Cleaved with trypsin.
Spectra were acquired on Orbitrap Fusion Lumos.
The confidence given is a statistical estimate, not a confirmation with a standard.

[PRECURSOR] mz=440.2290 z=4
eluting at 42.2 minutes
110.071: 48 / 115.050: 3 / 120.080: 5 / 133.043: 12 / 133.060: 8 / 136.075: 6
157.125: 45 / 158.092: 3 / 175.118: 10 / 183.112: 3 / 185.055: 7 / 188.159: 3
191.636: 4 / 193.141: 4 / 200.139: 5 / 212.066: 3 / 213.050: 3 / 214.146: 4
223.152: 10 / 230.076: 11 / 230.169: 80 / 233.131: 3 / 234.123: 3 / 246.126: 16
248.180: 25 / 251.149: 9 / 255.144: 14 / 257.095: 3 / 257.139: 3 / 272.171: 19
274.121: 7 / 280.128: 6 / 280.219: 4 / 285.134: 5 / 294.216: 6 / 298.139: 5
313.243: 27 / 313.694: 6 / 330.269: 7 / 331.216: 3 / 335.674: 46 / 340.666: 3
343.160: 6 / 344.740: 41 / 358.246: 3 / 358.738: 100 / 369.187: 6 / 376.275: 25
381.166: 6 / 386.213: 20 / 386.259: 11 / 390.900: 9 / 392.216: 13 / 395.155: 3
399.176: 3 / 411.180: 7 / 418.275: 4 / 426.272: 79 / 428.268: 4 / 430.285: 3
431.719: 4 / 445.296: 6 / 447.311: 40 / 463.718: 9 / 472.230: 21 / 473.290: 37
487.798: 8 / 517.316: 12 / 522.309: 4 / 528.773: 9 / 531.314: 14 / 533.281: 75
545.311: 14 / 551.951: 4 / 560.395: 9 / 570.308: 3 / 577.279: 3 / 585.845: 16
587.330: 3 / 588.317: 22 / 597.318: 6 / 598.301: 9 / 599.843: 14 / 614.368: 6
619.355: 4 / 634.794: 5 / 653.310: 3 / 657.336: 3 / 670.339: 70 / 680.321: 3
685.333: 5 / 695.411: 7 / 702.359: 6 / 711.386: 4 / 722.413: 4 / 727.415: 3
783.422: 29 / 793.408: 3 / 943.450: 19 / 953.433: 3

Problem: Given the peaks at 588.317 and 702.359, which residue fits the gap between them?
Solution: Observed difference: 114.042. Matching residue: asparagine (N). Residue mass: 114.043.

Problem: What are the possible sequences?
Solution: DK(tmt)DNLC(cam)LHFNPR
ID confidence: very high

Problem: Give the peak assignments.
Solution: 175.118 -> y1, 272.171 -> y2, 386.213 -> y3, 533.281 -> y4, 670.339 -> y5, 335.674 -> y5^2, 783.422 -> y6, 392.216 -> y6^2, 943.450 -> y7, 472.230 -> y7^2, 528.773 -> y8^2, 473.290 -> b2, 588.317 -> b3, 702.359 -> b4, 158.092 -> y1-NH3, 255.144 -> y2-NH3, 369.187 -> y3-NH3, 653.310 -> y5-NH3, 463.718 -> y7-NH3^2, 577.279 -> y9-NH3^2, 634.794 -> y10-NH3^2, 570.308 -> b3-H2O, 685.333 -> b4-NH3, 445.296 -> a2, 343.160 -> internal-DNL, 399.176 -> internal-HFN, 411.180 -> internal-C(cam)LH, 587.330 -> internal-K(tmt)DN, 110.071 -> Imm-H, 120.080 -> Imm-F, 133.043 -> Imm-C(cam), 230.169 -> tag ion

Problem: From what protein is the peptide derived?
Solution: Galectin (LGALS1, A0ABI8A295), residues 103 to 114.